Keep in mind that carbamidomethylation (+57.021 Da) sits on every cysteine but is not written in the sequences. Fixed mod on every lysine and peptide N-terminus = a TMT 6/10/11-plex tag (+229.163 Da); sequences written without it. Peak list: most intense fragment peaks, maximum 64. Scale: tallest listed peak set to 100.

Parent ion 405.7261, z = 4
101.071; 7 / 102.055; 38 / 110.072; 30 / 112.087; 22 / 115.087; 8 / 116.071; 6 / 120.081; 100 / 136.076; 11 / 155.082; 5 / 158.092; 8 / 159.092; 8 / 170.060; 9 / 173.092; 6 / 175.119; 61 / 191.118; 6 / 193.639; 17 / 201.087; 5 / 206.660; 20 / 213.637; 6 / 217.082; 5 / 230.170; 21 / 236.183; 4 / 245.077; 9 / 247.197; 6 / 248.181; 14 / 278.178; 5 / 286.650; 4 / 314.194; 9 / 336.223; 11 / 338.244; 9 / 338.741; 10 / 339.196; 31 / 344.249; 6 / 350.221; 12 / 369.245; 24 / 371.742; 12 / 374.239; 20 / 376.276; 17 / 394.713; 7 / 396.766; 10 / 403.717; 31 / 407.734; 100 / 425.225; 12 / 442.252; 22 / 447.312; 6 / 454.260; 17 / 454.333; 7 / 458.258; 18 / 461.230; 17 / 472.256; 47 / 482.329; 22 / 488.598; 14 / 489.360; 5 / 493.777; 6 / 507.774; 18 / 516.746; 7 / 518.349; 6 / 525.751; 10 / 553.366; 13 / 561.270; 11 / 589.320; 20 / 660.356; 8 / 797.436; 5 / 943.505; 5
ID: RLAEDEAFQRR (99%)
Modifications: only the fixed ones
Chemical formula: C66[13C]4H115N22[15N]O21
Calculated monoisotopic mass: 1618.8742 Da
Backbone bonds with an ion: 8 of 10
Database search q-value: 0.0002
Organism: Mus musculus
Precursor neutral mass: 1618.875 Da
Fragment annotation: 175.119 (y1); 339.196 (y5²⁺); 403.717 (y6²⁺); 461.230 (y7²⁺); 525.751 (y8²⁺); 561.270 (y9²⁺); 193.639 (b1²⁺); 350.221 (b4²⁺); 407.734 (b5²⁺); 943.505 (b6); 472.256 (b6²⁺); 507.774 (b7²⁺); 158.092 (y1-NH3); 314.194 (y2-NH3); 442.252 (y3-NH3); 589.320 (y4-NH3); 660.356 (y5-NH3); 394.713 (y6-H2O²⁺); 516.746 (y8-H2O²⁺); 482.329 (b2-NH3); 553.366 (b3-NH3); 797.436 (b5-NH3); 173.092 (int AE-CO); 201.087 (int AE); 217.082 (int ED-CO); 245.077 (int ED); 101.071 (immonium Q); 102.055 (immonium E); 112.087 (immonium R-NH3); 120.081 (immonium F); 230.170 (cleaved tag)

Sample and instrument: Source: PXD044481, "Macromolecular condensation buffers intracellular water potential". The analysed material came from Mus musculus. The sample: material: primary lung fibroblasts; tmt channels: control, hypoosmotic, hyperosmotic, low temperature, high temperature (duplicates) mixed in one run. Protein digestion was performed with trypsin. The spectra come from Q Exactive, and fragmentation was by HCD.